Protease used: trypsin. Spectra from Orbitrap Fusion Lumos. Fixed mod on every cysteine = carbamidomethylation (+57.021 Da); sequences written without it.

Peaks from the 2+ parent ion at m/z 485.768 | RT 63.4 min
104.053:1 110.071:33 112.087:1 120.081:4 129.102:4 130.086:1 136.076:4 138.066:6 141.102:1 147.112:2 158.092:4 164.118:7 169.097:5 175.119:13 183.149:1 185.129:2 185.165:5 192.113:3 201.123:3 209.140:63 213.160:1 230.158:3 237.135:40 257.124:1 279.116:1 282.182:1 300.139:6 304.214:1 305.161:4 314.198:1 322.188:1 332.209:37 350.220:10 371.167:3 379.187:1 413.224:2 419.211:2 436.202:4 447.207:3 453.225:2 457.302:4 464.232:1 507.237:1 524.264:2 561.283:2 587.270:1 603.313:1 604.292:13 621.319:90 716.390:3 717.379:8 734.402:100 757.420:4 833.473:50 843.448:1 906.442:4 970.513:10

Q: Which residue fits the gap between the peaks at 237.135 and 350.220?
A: It works out to 113.085, which fits leucine or isoleucine (L/I) (residue mass 113.084).

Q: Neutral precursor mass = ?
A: 969.521 Da, found by subtracting 1.00728 from the m/z and multiplying the difference by 2.

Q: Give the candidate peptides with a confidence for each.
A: HVIPAMFR, 0.99

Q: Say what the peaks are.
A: [(104.053, "imm. M"), (110.071, "imm. H"), (112.087, "imm. R-17"), (120.081, "imm. F"), (141.102, "internal PA-28"), (158.092, "y1-17"), (169.097, "internal PA"), (175.119, "y1"), (185.165, "internal VI-28"), (209.140, "a2"), (213.160, "internal VI"), (237.135, "b2"), (279.116, "internal MF"), (282.182, "internal IPA"), (300.139, "internal PAM"), (305.161, "y2-17"), (322.188, "y2"), (332.209, "b3-18"), (350.220, "b3"), (413.224, "internal IPAM"), (436.202, "y3-17"), (447.207, "internal PAMF"), (453.225, "y3"), (507.237, "y4-17"), (524.264, "y4"), (604.292, "y5-17"), (621.319, "y5"), (717.379, "y6-17"), (734.402, "y6"), (833.473, "y7")]